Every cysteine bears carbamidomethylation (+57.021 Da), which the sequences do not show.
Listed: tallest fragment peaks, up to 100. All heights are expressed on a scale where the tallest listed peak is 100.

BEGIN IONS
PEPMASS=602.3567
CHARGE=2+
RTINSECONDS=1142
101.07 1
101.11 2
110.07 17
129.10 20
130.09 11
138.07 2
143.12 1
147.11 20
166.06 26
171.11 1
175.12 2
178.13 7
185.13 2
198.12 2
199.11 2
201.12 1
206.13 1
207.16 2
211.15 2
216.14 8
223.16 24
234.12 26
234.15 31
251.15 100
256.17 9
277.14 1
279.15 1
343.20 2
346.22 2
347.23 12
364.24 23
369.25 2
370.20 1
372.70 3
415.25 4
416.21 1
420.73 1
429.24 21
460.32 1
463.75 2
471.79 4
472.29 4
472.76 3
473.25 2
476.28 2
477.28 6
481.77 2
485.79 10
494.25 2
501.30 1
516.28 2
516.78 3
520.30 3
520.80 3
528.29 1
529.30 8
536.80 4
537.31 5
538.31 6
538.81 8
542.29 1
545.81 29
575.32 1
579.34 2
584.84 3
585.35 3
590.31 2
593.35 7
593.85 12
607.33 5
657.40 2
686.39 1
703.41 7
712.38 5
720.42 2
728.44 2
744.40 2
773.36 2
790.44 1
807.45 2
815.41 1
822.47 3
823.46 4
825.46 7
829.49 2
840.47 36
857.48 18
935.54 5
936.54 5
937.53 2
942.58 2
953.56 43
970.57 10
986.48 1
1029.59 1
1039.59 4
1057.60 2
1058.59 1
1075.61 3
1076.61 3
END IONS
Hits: {"LHIHRAEISK": 0.99}
Modifications: none
Chemical formula: C53H90N18O14
Cleavages seen: 9 of 9
Measured neutral mass: 1202.699 Da
Order taken from the database: none
Assigned peaks: 251.15 [b2], 953.56 [y8], 840.47 [y7], 234.15 [y2], 545.81 [y9++], 223.16 [a2], 364.24 [b3], 429.24 [b7++], 129.10 [y1-H2O], 147.11 [y1], 857.48 [b7], 110.07 [immonium H], 347.23 [y3], 130.09 [y1-NH3], 485.79 [b8++], 970.57 [b8], 529.30 [b9++], 216.14 [y2-H2O], 703.41 [y6], 593.35 [parent-H2O++], 477.28 [y8++], 936.54 [y8-H2O isotope], 935.54 [y8-H2O], 537.31 [y9-H2O++ isotope], 1039.59 [b9-H2O], 536.80 [y9-H2O++], 520.80 [b9-H2O++ isotope], 822.47 [y7-H2O], 520.30 [b9-H2O++], 829.49 [a7], 657.40 [b5], 1057.60 [b9], 494.25 [int HRAE], 346.22 [b3-H2O], 728.44 [b6], 101.11 [immonium K], 476.28 [y4], 201.12 [int IS], 686.39 [y6-NH3], 501.30 [b4]

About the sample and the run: Organism: Homo sapiens. The peptides result from digestion with trypsin. The fragmentation method was HCD.